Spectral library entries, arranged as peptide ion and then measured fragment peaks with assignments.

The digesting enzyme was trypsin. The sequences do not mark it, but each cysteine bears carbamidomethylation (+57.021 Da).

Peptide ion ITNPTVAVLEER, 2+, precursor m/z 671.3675
136.076; 999 | 1013.561; 644 y9 | 129.102; 638 | 959.529; 440 | 716.393; 411 y6 | 120.081; 409 | 285.133; 408 | 147.113; 378 | 288.203; 321 | 384.203; 304
175.119; 262 y1 | 187.144; 249 a2 | 215.139; 234 b2 | 197.128; 229 b2-H2O | 242.150; 227 | 507.285; 212 y9++ | 815.461; 206 y7 | 826.466; 194 | 311.170; 189 b3-H2O | 130.086; 178
185.165; 177 | 268.165; 167 | 1127.606; 165 y10 | 207.113; 164 | 159.091; 161 | 173.128; 160 | 110.071; 158 | 1054.495; 154 | 812.456; 143 | 213.160; 141
645.357; 138 y5 | 546.288; 138 y4 | 101.071; 133 | 762.454; 130 | 260.196; 128 | 916.510; 128 y8 | 201.123; 125 | 216.098; 122 | 102.055; 122 E immonium | 304.161; 121 y2
171.112; 116 | 811.947; 107 | 212.102; 106 | 547.285; 104 | 739.389; 103 | 143.118; 102 | 131.118; 97 | 1053.498; 96 | 235.106; 95 | 1016.400; 94
199.107; 90 | 187.107; 87 | 755.408; 86 | 1058.603; 84 | 833.498; 81 | 157.133; 81 | 957.503; 81 | 225.122; 80 | 428.290; 79 | 1239.623; 78
185.128; 76 | 159.076; 75 | 393.250; 74 | 104.053; 72
Match probability: 0.90

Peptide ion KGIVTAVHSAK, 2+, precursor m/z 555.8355
129.102; 999 y1-H2O | 84.081; 748 K-NH3 immonium | 713.393; 382 y7 | 86.097; 351 L/I immonium | 982.567; 323 y10 | 812.465; 296 y8 | 231.097; 288 | 175.119; 272 | 147.113; 259 y1 | 547.326; 251 parent-NH3++
546.832; 230 parent-H2O++ | 305.183; 222 y3 | 769.430; 213 | 442.239; 212 y4 | 299.207; 211 b3 | 441.760; 199 | 547.814; 174 | 110.071; 171 H immonium | 534.187; 158 | 218.151; 155 y2
186.124; 152 b2 | 756.394; 151 | 199.180; 149 | 884.458; 142 | 203.103; 137 | 882.516; 134 | 499.265; 128 | 473.776; 125 b10-H2O++ | 101.071; 124 | 398.275; 124 b4
101.108; 116 a1 | 403.748; 113 b8++ | 625.349; 101 | 438.257; 97 b9-H2O++ | 447.262; 95 b9++ | 433.722; 94 | 612.343; 93 y6 | 227.175; 88 | 806.479; 86 b8 | 925.539; 86 y9
434.218; 85 | 523.274; 84 | 510.692; 82 | 424.235; 82 y4-H2O | 682.393; 81 | 669.423; 80 b7 | 136.076; 79 | 370.281; 78 a4 | 169.097; 78 b2-NH3 | 482.782; 77 b10++
441.217; 72 | 488.292; 69 | 130.086; 68 y1-NH3 | 442.726; 66 | 281.197; 65 b3-H2O | 532.280; 65 | 355.231; 64 | 491.786; 62 y10++ | 385.216; 55 | 201.123; 38 y2-NH3
538.323; 37 | 282.178; 37 b3-NH3 | 271.213; 37 a3 | 541.312; 36 y5
Match probability: 0.99

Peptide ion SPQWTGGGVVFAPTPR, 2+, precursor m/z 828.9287
1158.626; 999 y12 | 1057.578; 802 y11 | 1344.703; 566 y13 | 787.447; 279 y7 | 470.271; 265 y4 | 226.118; 263 int(PQ) | 688.376; 248 y6 | 541.310; 240 y5 | 313.150; 231 b3 | 1000.560; 215 y10
499.229; 176 b4 | 471.227; 171 | 157.097; 170 a2 | 1472.759; 144 y14 | 943.535; 134 y9 | 185.092; 115 b2 | 727.883; 112 y14-H2O++ | 272.172; 101 y2 | 129.102; 94 | 295.141; 87 b3-H2O
600.273; 78 b5 | 130.065; 73 | 785.413; 73 y15++ | 287.148; 71 int(QW-CO) | 412.197; 70 int(PQW) | 582.266; 67 b5-H2O | 886.520; 65 y8 | 129.066; 62 | 819.916; 56 parent-H2O++ | 159.091; 56 W immonium
315.145; 56 int(QW) | 570.227; 52 | 136.076; 51 | 120.081; 51 F immonium | 175.119; 49 y1 | 255.145; 49 y2-NH3 | 1085.537; 47 | 571.306; 44 y12-NH3++ | 1455.716; 44 | 147.112; 44
870.405; 44 b9 | 969.471; 40 b10 | 1326.695; 40 y13-H2O | 278.112; 39 | 1114.597; 36 | 671.353; 36 y6-NH3 | 348.158; 33 | 657.301; 31 b6 | 228.132; 22 | 187.144; 22
887.511; 22 | 669.294; 21 | 1056.600; 21 | 298.118; 20 | 1157.645; 20 | 215.139; 20 | 167.081; 19 b2-H2O | 852.397; 19 b9-H2O | 639.285; 19 b6-H2O | 1198.628; 18
302.347; 18 | 776.901; 18 y15-NH3++ | 416.193; 18 int(QWT) | 1358.691; 17
Match probability: 0.99

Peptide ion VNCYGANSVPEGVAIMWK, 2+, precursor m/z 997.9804
1030.538; 999 y9 | 374.148; 215 b3 | 1458.738; 171 y14 | 464.232; 165 y3 | 648.356; 141 y5 | 1330.681; 137 y12 | 214.118; 134 b2 | 1216.636; 132 y11 | 215.139; 129 | 333.192; 121 y2
1129.608; 114 y10 | 567.312; 107 int(PEGVAI) | 283.140; 97 | 577.318; 91 y4 | 804.449; 90 y7 | 698.355; 89 | 454.229; 70 int(PEGVA) | 1621.797; 68 y15 | 275.080; 68 int(NC) | 1401.724; 60 y13
204.086; 60 | 138.055; 60 | 213.160; 59 | 884.443; 58 | 381.123; 58 int(CYG) | 296.106; 57 int(CY-CO) | 147.112; 54 y1 | 948.391; 53 b9-NH3 | 566.195; 52 | 383.194; 47 int(VPEG)
585.358; 46 | 452.159; 46 int(CYGA) | 549.174; 45 | 446.201; 42 | 1012.530; 41 y9-H2O | 316.166; 41 y2-NH3 | 175.119; 39 | 831.305; 39 | 1441.704; 38 y14-NH3 | 159.091; 37 W immonium
933.475; 37 | 734.294; 37 | 324.099; 36 int(CY) | 1313.637; 35 | 1402.697; 35 | 201.123; 34 | 665.270; 34 b6 | 762.286; 34 b7-NH3 | 438.142; 33 int(NCY) | 418.208; 33
1460.720; 33 | 648.243; 32 b6-NH3 | 1310.609; 32 | 686.406; 32 | 947.397; 32 b9-H2O | 401.181; 30 | 185.164; 30 | 620.243; 29 | 965.427; 29 | 539.318; 29
849.330; 29 | 325.186; 29 | 805.434; 29 | 509.217; 29
Match probability: 0.99

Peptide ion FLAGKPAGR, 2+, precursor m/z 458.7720
129.102; 999 | 233.165; 741 a2 | 86.097; 682 L/I immonium | 656.384; 651 y7 | 120.081; 548 F immonium | 400.230; 539 y4 | 261.159; 432 b2 | 84.081; 389 K-NH3 immonium | 328.695; 309 y7++ | 585.348; 279 y6
147.113; 270 | 385.238; 230 y8++ | 110.072; 177 | 72.082; 166 | 239.115; 162 | 186.124; 161 int(GK) | 175.119; 155 y1 | 70.066; 128 P immonium | 130.086; 115 | 136.076; 112
143.118; 104 | 204.135; 98 | 102.055; 88 | 131.082; 85 | 159.077; 84 | 244.168; 80 | 201.123; 76 | 450.258; 75 parent-NH3++ | 74.061; 73 | 155.081; 73
386.182; 70 | 226.119; 70 int(PAG) | 341.696; 67 | 84.045; 67 | 617.360; 62 | 101.071; 62 | 332.196; 60 b3 | 104.053; 60 | 187.144; 60 | 436.224; 58
218.150; 58 | 260.198; 56 | 293.177; 55 y6++ | 535.290; 52 | 200.139; 51 | 195.087; 51 | 257.162; 51 int(AGK) | 171.112; 48 | 528.322; 48 y5 | 157.134; 48
185.165; 47 | 215.140; 46 | 629.837; 44 | 187.071; 44 | 88.040; 43 | 565.795; 28 | 299.061; 27 | 141.066; 26 | 87.056; 26 | 199.144; 25
569.283; 25 | 264.668; 24 y5++ | 389.221; 24 b4 | 383.201; 24 y4-NH3
Match probability: 0.99